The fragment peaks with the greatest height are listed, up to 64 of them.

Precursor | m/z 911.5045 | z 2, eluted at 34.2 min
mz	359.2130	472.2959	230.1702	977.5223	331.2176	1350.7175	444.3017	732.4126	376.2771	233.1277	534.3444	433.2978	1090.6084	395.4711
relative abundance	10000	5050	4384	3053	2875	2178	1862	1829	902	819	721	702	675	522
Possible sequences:
* [TMT6plex]-EIPYIGGNTNTGK[TMT6plex] - almost certain
Elemental formula: C75[13C]8H134N18[15N]2O25
Precursor mass error: -5.1 ppm
Intensity explained: 96%
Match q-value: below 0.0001
Protein: Cochlin isoform X1 (coch, A0AC58HMA5)
Protein's organism: Danio rerio
Neutral mass: 1820.994 Da
Assignments: 359.21 is b1; 472.30 is b2; 230.17 is cleaved tag; 977.52 is y8; 331.22 is a1; 1350.72 is y11; 444.30 is a2; 732.41 is b4; 376.28 is y1; 534.34 is y3; 433.30 is y2; 1090.61 is y9

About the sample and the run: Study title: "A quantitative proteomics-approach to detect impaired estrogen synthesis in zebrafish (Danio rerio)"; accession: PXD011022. Species: Danio rerio. Sample conditions: material: testis; time: 21 days exposure. enzyme=trypsin. The instrument was Q Exactive.